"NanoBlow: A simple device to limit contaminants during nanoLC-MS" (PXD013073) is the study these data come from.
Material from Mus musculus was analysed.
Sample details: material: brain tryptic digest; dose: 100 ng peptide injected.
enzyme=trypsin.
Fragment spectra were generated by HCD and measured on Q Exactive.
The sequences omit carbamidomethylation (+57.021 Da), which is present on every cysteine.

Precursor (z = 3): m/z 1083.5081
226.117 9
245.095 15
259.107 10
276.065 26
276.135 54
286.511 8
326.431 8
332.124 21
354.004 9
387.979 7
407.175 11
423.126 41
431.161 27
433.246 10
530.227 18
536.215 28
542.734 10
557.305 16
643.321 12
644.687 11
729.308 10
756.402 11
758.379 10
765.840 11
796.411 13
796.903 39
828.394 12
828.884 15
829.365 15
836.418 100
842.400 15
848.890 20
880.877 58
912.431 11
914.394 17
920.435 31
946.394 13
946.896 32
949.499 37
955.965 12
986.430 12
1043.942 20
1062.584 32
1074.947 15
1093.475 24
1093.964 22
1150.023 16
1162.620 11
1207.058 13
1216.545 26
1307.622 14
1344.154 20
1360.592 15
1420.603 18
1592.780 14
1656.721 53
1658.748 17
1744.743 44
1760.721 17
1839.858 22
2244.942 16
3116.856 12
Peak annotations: 836.418 y8 | 949.499 y9 | 1062.584 y10 | 796.411 y15²⁺ | 276.065 b2 | 536.215 b4 | 1656.721 b15 | 986.430 b18²⁺ | 1043.942 b19²⁺ | 1093.475 b20²⁺ | 1150.023 b21²⁺ | 226.117 internal-GAP | 431.161 internal-PM[Oxidation]AD | 530.227 internal-PM[Oxidation]ADV
Possible sequences:
#1 DCFIVYQGHHGDVGAPM[Oxidation]ADVILPGAAYTEK picked at isotope +1 (30%)
#2 something unlisted (70%)
Measured neutral mass: 3247.502 Da (M+1 peak)